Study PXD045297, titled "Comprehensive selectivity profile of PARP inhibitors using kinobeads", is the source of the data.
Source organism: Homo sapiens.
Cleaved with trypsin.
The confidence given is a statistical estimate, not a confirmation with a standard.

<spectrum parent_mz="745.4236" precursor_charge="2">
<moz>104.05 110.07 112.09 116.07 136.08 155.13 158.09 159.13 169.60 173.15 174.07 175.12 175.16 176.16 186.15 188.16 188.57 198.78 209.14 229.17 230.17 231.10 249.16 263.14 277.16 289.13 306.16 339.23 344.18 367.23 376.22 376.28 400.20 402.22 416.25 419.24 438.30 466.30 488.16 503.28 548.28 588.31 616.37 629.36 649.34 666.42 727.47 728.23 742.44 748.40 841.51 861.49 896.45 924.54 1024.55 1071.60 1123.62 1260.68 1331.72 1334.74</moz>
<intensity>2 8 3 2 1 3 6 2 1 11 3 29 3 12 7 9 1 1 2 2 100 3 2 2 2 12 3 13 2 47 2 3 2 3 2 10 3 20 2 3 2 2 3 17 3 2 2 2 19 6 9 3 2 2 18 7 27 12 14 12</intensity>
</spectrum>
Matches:
1) [TMT6plex]-HVYLVTELMR	secure, 99%
PTMs: a TMT 6/10/11-plex tag on the N-terminus | Chemical formula: C65[13C]4H113N16[15N]O17S | Precursor error: +0.1 ppm | Explained intensity: 76% | Measured neutral mass: 1488.833 Da | Order not shown by the fragments: none
Ions assigned:
104.05 imm M
110.07 imm H
112.09 imm R-NH3
136.08 imm Y
158.09 y1-NH3
175.12 y1
230.17 cleaved tag
231.10 TE internal
249.16 YL-CO internal
263.14 VY internal
277.16 YL internal
289.13 y2-NH3
306.16 y2
339.23 a1
344.18 TEL internal
367.23 b1
376.22 VYL internal
402.22 y3-NH3
419.24 y3
438.30 a2
466.30 b2
548.28 y4
629.36 b3
649.34 y5
742.44 b4
748.40 y6
841.51 b5
861.49 y7
1024.55 y8
1071.60 b7
1123.62 y9